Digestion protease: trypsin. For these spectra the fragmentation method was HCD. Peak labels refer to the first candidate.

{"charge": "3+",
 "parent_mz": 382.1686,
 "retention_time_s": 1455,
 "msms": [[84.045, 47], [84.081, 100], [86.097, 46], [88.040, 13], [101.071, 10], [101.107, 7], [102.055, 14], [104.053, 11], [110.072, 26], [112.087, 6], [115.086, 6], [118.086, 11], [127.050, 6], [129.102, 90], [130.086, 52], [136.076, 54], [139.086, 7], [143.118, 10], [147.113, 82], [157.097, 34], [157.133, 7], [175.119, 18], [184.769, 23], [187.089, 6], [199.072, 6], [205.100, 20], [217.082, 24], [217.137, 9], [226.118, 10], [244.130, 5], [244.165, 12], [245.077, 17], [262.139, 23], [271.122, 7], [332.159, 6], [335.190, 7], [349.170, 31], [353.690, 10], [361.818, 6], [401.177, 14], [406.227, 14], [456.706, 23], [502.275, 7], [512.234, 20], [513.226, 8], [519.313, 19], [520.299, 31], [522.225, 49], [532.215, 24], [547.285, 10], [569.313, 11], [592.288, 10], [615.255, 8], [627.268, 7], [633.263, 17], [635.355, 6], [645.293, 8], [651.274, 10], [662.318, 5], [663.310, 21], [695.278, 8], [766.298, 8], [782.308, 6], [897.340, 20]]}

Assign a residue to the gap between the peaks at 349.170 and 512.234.
The residue mass of tyrosine (Y) is 163.063, which matches the gap of 163.064.

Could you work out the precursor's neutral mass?
From (m/z − 1.00728) × 3 we get 1143.484 Da.

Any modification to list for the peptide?
No modification to report.

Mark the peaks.
Imm-E-H2O = 84.045, Imm-K-NH3 = 84.081, Imm-D = 88.040, Imm-K = 101.107, Imm-E = 102.055, Imm-M = 104.053, Imm-R-NH3 = 112.087, y1-H2O = 129.102, y1-NH3 = 130.086, Imm-Y = 136.076, y1 = 147.113, a2 = 205.100, y2-H2O = 244.130, y2 = 262.139, y3 = 349.170, int(RED) = 401.177, y7 2+ = 456.706, y4 = 512.234, y8-H2O 2+ = 513.226, y8 2+ = 522.225, int(MRED) = 532.215, b5-H2O = 615.255, b5 = 633.263

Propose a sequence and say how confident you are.
* TMREDYSDK, 99%

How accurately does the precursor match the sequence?
Against the calculated m/z of 382.1695, the error is -2.3 ppm.

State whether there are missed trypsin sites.
n = 1; after R3.

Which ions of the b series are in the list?
b5.